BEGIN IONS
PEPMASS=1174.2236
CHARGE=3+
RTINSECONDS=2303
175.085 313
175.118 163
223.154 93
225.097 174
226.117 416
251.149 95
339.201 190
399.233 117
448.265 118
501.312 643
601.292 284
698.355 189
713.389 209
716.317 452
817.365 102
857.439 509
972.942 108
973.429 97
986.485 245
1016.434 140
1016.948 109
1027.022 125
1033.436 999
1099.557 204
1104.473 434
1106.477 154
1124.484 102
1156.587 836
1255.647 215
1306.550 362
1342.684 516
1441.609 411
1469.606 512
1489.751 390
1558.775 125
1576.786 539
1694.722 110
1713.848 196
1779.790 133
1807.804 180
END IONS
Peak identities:
175.118: y1
223.154: internal LH-CO
225.097: internal HS
226.117: internal PQ
251.149: internal LH
339.201: internal PQL
399.233: b3
501.312: y5
601.292: b5
713.389: y7
716.317: b6
817.365: b7
857.439: y9
972.942: b16++
986.485: y10
1033.436: b9
1099.557: y11
1104.473: b10
1124.484: b19-H2O++
1156.587: y12
1255.647: y13
1306.550: b11
1342.684: y14
1441.609: a12
1469.606: b12
1489.751: y15
1558.775: y16-H2O
1576.786: y16
1694.722: b14
1713.848: y17
1807.804: b15
Potential peptides:
#1 RIESDDTTDAW[Oxidation]YPQLHSFSVGLEGSPDLAAAR: 90%
PTMs: oxidation on W11; Formula: C153H230N42O54; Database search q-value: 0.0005; Species: Flavobacterium johnsoniae; Observed mass: 3519.649 Da

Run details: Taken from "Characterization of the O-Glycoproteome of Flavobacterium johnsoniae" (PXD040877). In terms of species, the sample is from Flavobacterium johnsoniae UW101. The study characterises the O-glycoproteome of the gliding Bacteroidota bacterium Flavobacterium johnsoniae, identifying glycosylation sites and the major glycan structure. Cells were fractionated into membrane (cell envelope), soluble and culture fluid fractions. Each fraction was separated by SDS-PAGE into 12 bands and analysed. Protease: trypsin. MS used: Orbitrap Fusion Lumos.